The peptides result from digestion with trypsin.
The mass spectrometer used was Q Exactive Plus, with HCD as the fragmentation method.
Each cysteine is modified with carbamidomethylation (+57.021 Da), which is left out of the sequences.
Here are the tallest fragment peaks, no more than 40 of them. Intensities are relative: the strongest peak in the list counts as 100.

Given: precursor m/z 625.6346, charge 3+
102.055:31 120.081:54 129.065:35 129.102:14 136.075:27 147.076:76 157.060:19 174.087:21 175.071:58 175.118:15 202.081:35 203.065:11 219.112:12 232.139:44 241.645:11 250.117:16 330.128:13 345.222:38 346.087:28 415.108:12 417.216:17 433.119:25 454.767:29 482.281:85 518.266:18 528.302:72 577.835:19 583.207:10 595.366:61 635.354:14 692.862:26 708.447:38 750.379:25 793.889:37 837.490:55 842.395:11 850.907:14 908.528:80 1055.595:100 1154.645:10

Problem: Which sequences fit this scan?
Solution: SSNSDDDVFAELLHIGR (secure)

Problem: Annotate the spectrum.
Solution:
mz,ion
102.055,imm. E
120.081,imm. F
147.076,a2
157.060,b2-H2O
174.087,internal-SN-CO
175.071,b2
175.118,y1
202.081,internal-SN
203.065,internal-SD
219.112,internal-FA
232.139,y2
241.645,y4(2+)
330.128,internal-DDV
345.222,y3
346.087,internal-DDD
433.119,internal-SDDD
454.767,y8(2+)
482.281,y4
528.302,y9(2+)
577.835,y10(2+)
595.366,y5
635.354,y11(2+)
692.862,y12(2+)
708.447,y6
750.379,y13(2+)
793.889,y14(2+)
837.490,y7
842.395,y15-NH3(2+)
908.528,y8
1055.595,y9